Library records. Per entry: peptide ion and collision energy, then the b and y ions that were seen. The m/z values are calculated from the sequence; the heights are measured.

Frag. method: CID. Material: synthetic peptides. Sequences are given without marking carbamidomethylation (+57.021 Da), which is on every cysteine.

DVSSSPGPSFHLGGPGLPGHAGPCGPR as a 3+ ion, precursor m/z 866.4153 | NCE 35
302.135	1	b3
426.201	2	y8 2+
476.199	1	b5
503.238	14	y10 2+
586.277	1	y5
636.817	3	y13 2+
643.298	6	y6
665.328	1	y14 2+
693.838	6	y15 2+
714.335	5	y7
740.347	2	b16 2+
750.380	3	y16 2+
796.889	3	b17 2+
818.910	6	y17 2+
845.415	2	b18 2+
851.394	3	y8
892.444	2	y18 2+
908.416	1	y9
942.455	3	b20 2+
977.974	3	b21 2+
984.487	9	y20 2+
1005.468	16	y10
1006.485	8	b22 2+
1012.997	8	y21 2+
1061.524	100	y22 2+
1098.485	1	b11
1105.040	12	y23 2+
1118.552	2	y11
1148.556	6	y24 2+
1192.072	15	y25 2+
1211.569	2	b12
1212.063	1	b26 2+
1592.770	3	b17

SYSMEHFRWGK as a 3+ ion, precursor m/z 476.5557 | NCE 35
251.103	9	b2
338.135	1	b3
415.725	2	y6 2+
546.315	8	y4
589.282	100	y9 2+
641.277	2	b10 2+
670.814	3	y10 2+

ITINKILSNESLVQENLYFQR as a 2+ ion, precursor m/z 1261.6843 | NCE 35
442.266	3	b4
450.246	16	y3
570.361	11	b5
613.309	24	y4
655.349	2	y10 2+
683.445	33	b6
726.393	13	y5
796.529	22	b7
840.436	34	y6
841.970	17	b15 2+
883.561	10	b8
969.479	35	y7
997.604	7	b9
1041.055	14	y17 2+
1097.537	100	y8
1110.599	4	b19 2+
1126.647	14	b10
1154.618	12	y19 2+
1196.606	63	y9
1205.142	6	y20 2+
1213.679	7	b11
1309.690	29	y10
1326.763	10	b12
1396.722	56	y11
1425.831	24	b13
1525.765	24	y12
1553.890	9	b14
1639.807	34	y13
1682.932	9	b15
1726.839	67	y14
1796.975	6	b16
1839.924	68	y15
1910.059	6	b17
1953.008	23	y16

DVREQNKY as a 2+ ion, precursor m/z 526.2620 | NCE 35
182.081	4	y1
215.103	3	b2
310.176	4	y2
371.204	7	b3
419.214	8	y6 2+
424.219	3	y3
435.725	9	b7 2+
468.749	100	y7 2+
500.246	8	b4
628.305	16	b5
681.320	2	y5
742.348	25	b6
837.421	2	y6
870.443	10	b7

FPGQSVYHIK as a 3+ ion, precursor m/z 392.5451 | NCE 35
245.128	4	b2
260.197	2	y2
280.663	4	y4 2+
373.713	3	y6 2+
397.256	1	y3
430.208	2	b4
458.719	4	b8 2+
466.253	30	y8 2+
515.261	100	b9 2+
517.241	8	b5
560.319	23	y4
616.309	2	b6
659.388	2	y5
746.420	4	y6